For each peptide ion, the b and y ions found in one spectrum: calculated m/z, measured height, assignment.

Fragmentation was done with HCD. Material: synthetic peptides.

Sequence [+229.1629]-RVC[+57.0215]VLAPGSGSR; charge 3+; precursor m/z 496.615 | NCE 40
175.119 / 50.00 "y1"
193.639 / 13.00 "b1++"
232.117 / 2.00 "y5++"
243.174 / 3.00 "b2++"
262.151 / 2.00 "y2"
280.643 / 27.00 "y6++"
316.162 / 2.00 "y7++"
319.172 / 5.00 "y3"
323.189 / 31.01 "b3++"
372.723 / 25.00 "b4++"
386.271 / 6.00 "b1"
406.204 / 10.00 "y4"
429.265 / 39.99 "b5++"
463.226 / 50.00 "y5"
464.784 / 36.01 "b6++"
485.340 / 8.00 "b2"
513.310 / 4.00 "b7++"
541.821 / 13.00 "b8++"
560.279 / 100.00 "y6"
585.337 / 4.00 "b9++"
613.847 / 5.00 "b10++"
631.316 / 37.99 "y7"
645.370 / 8.00 "b3"
657.364 / 5.00 "b11++"
843.468 / 4.00 "y9"
857.523 / 17.00 "b5"
928.560 / 12.00 "b6"
1003.499 / 5.00 "y10"
1102.567 / 3.00 "y11"

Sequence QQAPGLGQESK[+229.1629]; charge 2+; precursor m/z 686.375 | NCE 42
257.124 / 40.99 "b2"
328.162 / 27.00 "b3"
376.276 / 58.01 "y1"
463.308 / 100.00 "y2"
522.798 / 27.00 "y8++"
592.350 / 72.02 "y3"
720.409 / 24.00 "y4"
777.430 / 97.02 "y5"
890.514 / 20.00 "y6"
947.536 / 28.00 "y7"
1044.589 / 58.01 "y8"
1115.626 / 10.00 "y9"

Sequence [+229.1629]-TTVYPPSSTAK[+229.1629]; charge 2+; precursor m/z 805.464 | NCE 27
331.218 / 12.00 "b1"
376.276 / 9.00 "y1"
432.266 / 12.00 "b2"
447.313 / 4.00 "y2"
458.769 / 14.00 "y7++"
531.334 / 46.00 "b3"
540.300 / 2.00 "y8++"
548.361 / 3.00 "y3"
635.393 / 3.00 "y4"
694.397 / 100.00 "b4"
722.425 / 2.00 "y5"
791.450 / 5.00 "b5"
819.477 / 15.00 "y6"
916.530 / 93.99 "y7"
975.535 / 1.00 "b7"
1062.567 / 1.00 "b8"
1079.593 / 25.00 "y8"
1163.615 / 1.00 "b9"
1178.662 / 4.00 "y9"
1234.652 / 2.00 "b10"
1279.710 / 6.00 "y10"

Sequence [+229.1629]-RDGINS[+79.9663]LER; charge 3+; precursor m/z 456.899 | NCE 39
175.119 / 100.00 "y1"
193.639 / 5.00 "b1++"
251.153 / 28.00 "b2++"
279.664 / 16.00 "b3++"
304.162 / 18.01 "y2"
336.206 / 5.00 "b4++"
386.271 / 6.00 "b1"
393.227 / 20.00 "b5++"
558.320 / 30.00 "b3"
671.404 / 4.00 "b4"

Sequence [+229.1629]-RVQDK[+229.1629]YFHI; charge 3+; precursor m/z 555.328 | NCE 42
132.102 / 11.00 "y1"
193.639 / 8.00 "b1++"
269.161 / 100.00 "y2"
307.203 / 7.00 "b3++"
364.716 / 35.01 "b4++"
386.271 / 16.00 "b1"
416.229 / 10.00 "y3"
485.340 / 8.00 "b2"
543.345 / 27.00 "b5++"
613.398 / 40.99 "b3"
624.877 / 45.00 "b6++"
698.411 / 39.99 "b7++"
728.425 / 58.98 "b4"

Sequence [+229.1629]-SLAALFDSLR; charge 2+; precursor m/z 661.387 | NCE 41
175.119 / 66.99 "y1"
288.203 / 9.00 "y2"
317.202 / 37.01 "b1"
375.235 / 100.00 "y3"
430.286 / 26.00 "b2"
490.262 / 6.00 "y4"
501.323 / 46.00 "b3"
572.361 / 81.98 "b4"
637.330 / 7.00 "y5"
685.445 / 54.98 "b5"
750.414 / 6.00 "y6"
821.452 / 12.00 "y7"
832.513 / 8.00 "b6"
892.489 / 15.00 "y8"
947.540 / 30.00 "b7"
1005.573 / 10.00 "y9"
1034.572 / 7.00 "b8"

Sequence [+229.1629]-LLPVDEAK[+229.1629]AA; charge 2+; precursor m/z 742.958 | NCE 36
343.254 / 100.00 "b1"
456.338 / 87.01 "b2"
515.293 / 4.00 "y8++"
518.350 / 12.00 "y3"
553.391 / 2.00 "b3"
571.835 / 2.00 "y9++"
589.387 / 14.00 "y4"
652.460 / 5.00 "b4"
662.916 / 17.00 "b8++"
698.434 / 9.00 "b9++"
718.430 / 23.00 "y5"
767.486 / 18.01 "b5"
833.457 / 11.00 "y6"
896.529 / 5.00 "b6"
932.525 / 5.00 "y7"
967.566 / 3.00 "b7"
1029.578 / 60.99 "y8"
1142.662 / 15.00 "y9"

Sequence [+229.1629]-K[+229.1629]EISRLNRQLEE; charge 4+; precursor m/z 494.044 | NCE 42
148.060 / 55.13 "y1"
277.103 / 3.85 "y2"
294.218 / 15.38 "b1++"
358.234 / 26.93 "b5+++"
358.739 / 70.51 "b2++"
395.929 / 2.56 "b6+++"
415.281 / 33.33 "b3++"
433.943 / 21.79 "b7+++"
458.797 / 20.51 "b4++"
485.977 / 100.00 "b8+++"
528.663 / 3.85 "b9+++"
629.349 / 20.51 "y10++"
650.411 / 28.20 "b7++"
674.347 / 3.85 "y5"
693.870 / 8.97 "y11++"
728.462 / 6.41 "b8++"
788.390 / 6.41 "y6"
901.474 / 14.10 "y7"

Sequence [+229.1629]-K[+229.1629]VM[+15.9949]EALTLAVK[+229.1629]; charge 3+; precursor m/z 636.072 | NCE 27
343.752 / 5.00 "b2++"
376.276 / 54.00 "y1"
417.270 / 8.00 "b3++"
475.344 / 66.99 "y2"
481.791 / 17.00 "b4++"
517.309 / 47.00 "b5++"
546.381 / 75.98 "y3"
573.852 / 89.01 "b6++"
624.375 / 100.00 "b7++"
659.465 / 48.00 "y4"
680.917 / 68.99 "b8++"
716.436 / 83.01 "b9++"
760.513 / 52.00 "y5"
765.970 / 23.00 "b10++"
873.597 / 15.00 "y6"

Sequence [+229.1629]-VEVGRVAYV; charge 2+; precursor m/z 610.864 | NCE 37
118.086 / 12.19 "y1"
281.150 / 62.21 "y2"
329.239 / 56.10 "b1"
385.740 / 100.00 "b5++"
435.274 / 13.42 "b6++"
458.281 / 86.57 "b2"
470.793 / 40.23 "b7++"
552.324 / 60.99 "b8++"
557.350 / 47.56 "b3"
614.371 / 23.17 "b4"
664.378 / 29.27 "y6"
763.446 / 60.99 "y7"
892.489 / 81.69 "y8"

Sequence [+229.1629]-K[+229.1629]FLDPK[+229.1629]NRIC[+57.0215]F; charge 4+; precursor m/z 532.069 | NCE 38
166.086 / 3.00 "y1"
294.218 / 5.00 "b1++"
326.117 / 4.00 "y2"
367.752 / 5.00 "b2++"
424.294 / 4.00 "b3++"
472.978 / 6.00 "b6+++"
481.807 / 100.00 "b4++"
510.992 / 3.00 "b7+++"
582.331 / 81.98 "y7++"
639.845 / 1.00 "y8++"
769.921 / 2.00 "y10++"
962.608 / 2.00 "b4"

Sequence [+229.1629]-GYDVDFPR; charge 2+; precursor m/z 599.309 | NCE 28
175.119 / 9.00 "y1"
272.172 / 7.00 "y2"
419.240 / 96.00 "y3"
450.255 / 2.00 "b2"
565.282 / 29.00 "b3"
633.336 / 22.00 "y5"
664.350 / 2.00 "b4"
779.377 / 100.00 "b5"
926.446 / 10.00 "b6"
1023.498 / 1.00 "b7"

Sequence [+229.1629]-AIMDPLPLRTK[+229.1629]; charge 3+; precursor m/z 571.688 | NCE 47
301.207 / 77.00 "b1"
317.216 / 3.00 "y3++"
373.758 / 1.00 "y4++"
376.276 / 36.01 "y1"
414.291 / 60.01 "b2"
422.284 / 23.00 "y5++"
477.323 / 30.00 "y2"
478.826 / 5.00 "y6++"
527.353 / 64.01 "y7++"
545.332 / 28.00 "b3"
633.424 / 2.00 "y3"
660.359 / 100.00 "b4"
757.412 / 4.00 "b5"
843.561 / 14.00 "y5"
870.496 / 4.00 "b6"
956.645 / 2.00 "y6"
1053.698 / 11.00 "y7"